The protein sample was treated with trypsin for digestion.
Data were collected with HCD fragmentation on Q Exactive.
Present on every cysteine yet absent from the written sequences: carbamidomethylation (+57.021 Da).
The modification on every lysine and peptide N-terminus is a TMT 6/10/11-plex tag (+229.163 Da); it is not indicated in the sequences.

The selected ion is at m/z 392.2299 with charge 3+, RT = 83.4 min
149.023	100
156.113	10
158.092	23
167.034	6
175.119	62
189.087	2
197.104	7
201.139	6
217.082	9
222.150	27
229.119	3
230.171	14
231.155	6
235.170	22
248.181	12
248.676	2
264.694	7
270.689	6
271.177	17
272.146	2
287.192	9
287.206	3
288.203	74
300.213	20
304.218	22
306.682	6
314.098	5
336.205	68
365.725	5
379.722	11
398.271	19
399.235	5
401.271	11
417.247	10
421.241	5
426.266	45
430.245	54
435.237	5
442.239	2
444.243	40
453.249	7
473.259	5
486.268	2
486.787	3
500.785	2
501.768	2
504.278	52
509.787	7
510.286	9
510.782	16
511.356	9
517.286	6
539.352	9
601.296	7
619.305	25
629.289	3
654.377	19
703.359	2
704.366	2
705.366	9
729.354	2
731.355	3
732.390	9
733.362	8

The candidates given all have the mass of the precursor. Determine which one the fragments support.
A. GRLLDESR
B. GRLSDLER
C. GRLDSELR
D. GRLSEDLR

Answer: C

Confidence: 0.99
Explained peaks: 158.092 y1-NH3+, 175.119 y1+, 189.087 int SE-CO, 217.082 int SE, 222.150 b2++, 229.119 int LD, 230.171 intact tag, 271.177 y2-NH3+, 287.192 b1+, 288.203 y2+, 336.205 b4++, 379.722 b5++, 399.235 y3-H2O+, 417.247 y3+, 426.266 b2-NH3+, 435.237 b6-H2O++, 444.243 b6++, 486.268 y4-H2O+, 500.785 b7++, 504.278 y4+, 539.352 b3-NH3+, 601.296 y5-H2O+, 619.305 y5+, 654.377 b4-NH3+, 732.390 y6+